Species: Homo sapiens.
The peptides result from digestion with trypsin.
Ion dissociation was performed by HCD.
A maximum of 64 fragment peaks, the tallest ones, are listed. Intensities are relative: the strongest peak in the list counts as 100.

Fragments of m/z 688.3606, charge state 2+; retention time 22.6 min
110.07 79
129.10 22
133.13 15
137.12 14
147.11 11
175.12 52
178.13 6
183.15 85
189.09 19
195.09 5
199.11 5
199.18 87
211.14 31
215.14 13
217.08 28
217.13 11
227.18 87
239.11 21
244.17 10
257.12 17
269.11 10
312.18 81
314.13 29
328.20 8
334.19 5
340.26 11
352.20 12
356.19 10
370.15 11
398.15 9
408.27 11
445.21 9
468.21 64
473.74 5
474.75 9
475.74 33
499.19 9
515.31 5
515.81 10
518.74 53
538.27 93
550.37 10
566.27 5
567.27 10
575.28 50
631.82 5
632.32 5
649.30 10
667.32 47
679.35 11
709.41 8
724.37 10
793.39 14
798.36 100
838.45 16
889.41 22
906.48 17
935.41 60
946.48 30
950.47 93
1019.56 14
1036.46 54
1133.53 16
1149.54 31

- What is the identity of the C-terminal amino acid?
  Arginine (R)

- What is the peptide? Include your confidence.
  LILTHMEPEHR
Posterior probability: 99%
Close rivals: none in contention

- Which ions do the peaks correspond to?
  - 175.12: y1+ +R
- 312.18: y2+ +H
- 538.27: y4+ +PE
- 667.32: y5+ +E
- 798.36: y6+ +M
- 935.41: y7+ +H
- 468.21: y7++
- 1036.46: y8+ +T
- 518.74: y8++
- 1149.54: y9+ +L
- 575.28: y9++
- 631.82: y10++ +I
- 227.18: b2+ +LI
- 340.26: b3+ +L
- 709.41: b6+ +THM
- 838.45: b7+ +E
- 649.30: y5-H2O+
- 566.27: y9-H2O++
- 199.18: a2+
- 679.35: precursor-H2O++
- 215.14: int(LT)
- 239.11: int(TH)
- 269.11: int(HM)
- 334.19: int(LTH-H2O)
- 352.20: int(LTH)
- 370.15: int(THM)
- 398.15: int(HME)
- 499.19: int(THME)
- 110.07: imm H
- 632.32: y10++ 13C

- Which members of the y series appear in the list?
  y1, y2, y4, y5, y6, y7, y8, y9 and y10.

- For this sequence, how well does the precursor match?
  With a calculated m/z of 688.3612, the error comes to -0.8 ppm.

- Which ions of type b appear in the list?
  b2, b3, b6 and b7.

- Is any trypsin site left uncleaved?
  Zero missed sites.